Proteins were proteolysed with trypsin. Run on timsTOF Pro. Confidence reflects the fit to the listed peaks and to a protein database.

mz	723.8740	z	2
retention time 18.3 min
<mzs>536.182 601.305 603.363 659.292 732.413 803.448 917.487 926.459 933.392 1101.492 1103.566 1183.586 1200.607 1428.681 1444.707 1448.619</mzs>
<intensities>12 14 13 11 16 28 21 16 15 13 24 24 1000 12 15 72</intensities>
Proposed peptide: FVPGENAETLIEK (secure)
Mods: none | Monoisotopic mass: 1445.7402 Da | Error: -4.7 ppm | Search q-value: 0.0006 | Neutral mass: 1445.733 Da | Order not shown by the fragments: F1-V2, G4-E5, T9-K13
Peak assignments:
  1200.607 y11
  803.448 y7
  1183.586 y11-NH3
  1103.566 y10
  917.487 y8
  732.413 y6
  603.363 y5